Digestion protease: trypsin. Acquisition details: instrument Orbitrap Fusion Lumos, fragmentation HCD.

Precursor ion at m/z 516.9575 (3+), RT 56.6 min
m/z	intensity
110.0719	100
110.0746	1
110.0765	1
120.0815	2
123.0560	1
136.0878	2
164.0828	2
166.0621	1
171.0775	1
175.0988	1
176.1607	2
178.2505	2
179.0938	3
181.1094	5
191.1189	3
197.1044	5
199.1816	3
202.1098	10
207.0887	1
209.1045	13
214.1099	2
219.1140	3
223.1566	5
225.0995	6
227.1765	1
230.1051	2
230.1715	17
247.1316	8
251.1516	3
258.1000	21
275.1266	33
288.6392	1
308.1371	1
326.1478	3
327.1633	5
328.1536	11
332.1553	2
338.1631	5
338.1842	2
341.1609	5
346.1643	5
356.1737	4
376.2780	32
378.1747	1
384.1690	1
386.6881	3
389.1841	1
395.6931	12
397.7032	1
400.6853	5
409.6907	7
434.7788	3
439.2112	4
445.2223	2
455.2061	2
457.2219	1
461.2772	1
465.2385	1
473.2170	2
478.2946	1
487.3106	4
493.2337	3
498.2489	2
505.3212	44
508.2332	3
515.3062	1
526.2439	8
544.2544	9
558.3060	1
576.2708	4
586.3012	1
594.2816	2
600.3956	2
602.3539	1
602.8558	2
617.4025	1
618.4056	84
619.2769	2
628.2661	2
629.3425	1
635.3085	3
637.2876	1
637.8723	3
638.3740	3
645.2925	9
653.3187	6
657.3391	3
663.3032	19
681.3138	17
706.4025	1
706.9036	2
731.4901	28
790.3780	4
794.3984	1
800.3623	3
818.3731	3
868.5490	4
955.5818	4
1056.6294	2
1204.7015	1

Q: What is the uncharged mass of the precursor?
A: By the relation M = (m/z − 1.00728) × 3, M is 1547.851 Da.

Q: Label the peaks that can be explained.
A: 110.0719 -> imm(H), 120.0815 -> imm(F), 181.1094 -> internal HA-CO, 191.1189 -> internal AF-CO, 197.1044 -> internal SH-CO, 199.1816 -> internal IL-CO, 207.0887 -> internal SH-H2O, 209.1045 -> internal HA, 219.1140 -> internal AF, 223.1566 -> internal HI-CO, 225.0995 -> internal SH, 227.1765 -> internal IL, 230.1715 -> cleaved tag, 247.1316 -> a2, 251.1516 -> internal HI, 275.1266 -> b2, 288.6392 -> b5-H2O^2, 308.1371 -> internal TSH-H2O, 326.1478 -> internal TSH, 328.1536 -> b3-H2O, 332.1553 -> b6-H2O^2, 338.1842 -> internal SHI, 341.1609 -> b6^2, 346.1643 -> b3, 356.1737 -> internal HAF, 376.2780 -> y1, 400.6853 -> b7-H2O^2, 409.6907 -> b7^2, 434.7788 -> y5^2, 457.2219 -> internal HAFT, 465.2385 -> a4, 473.2170 -> internal FTSH, 478.2946 -> y6^2, 487.3106 -> y2-H2O, 493.2337 -> b4, 505.3212 -> y2, 576.2708 -> b5-H2O, 594.2816 -> b5, 600.3956 -> y3-H2O, 602.3539 -> y8^2, 618.4056 -> y3, 637.8723 -> y9^2, 638.3740 -> y9^2 iso1, 653.3187 -> a6, 663.3032 -> b6-H2O, 681.3138 -> b6, 706.4025 -> y10^2, 706.9036 -> y10^2 iso1, 731.4901 -> y4, 790.3780 -> a7, 800.3623 -> b7-H2O, 818.3731 -> b7, 868.5490 -> y5, 955.5818 -> y6, 1056.6294 -> y7

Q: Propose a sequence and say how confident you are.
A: HHAFTSHILEK(tmt) - 0.99

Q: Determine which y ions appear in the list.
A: y1, y2, y3, y4, y5, y6, y7, y8, y9 and y10.

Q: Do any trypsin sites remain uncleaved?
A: Zero.

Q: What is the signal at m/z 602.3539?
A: m/z 602.3539 is y8^2: the last 8 residues (FTSHILEK), charge 2+.

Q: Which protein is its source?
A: Large ribosomal subunit protein bL35 (rpmI, B8FZK1), residues 25 to 35.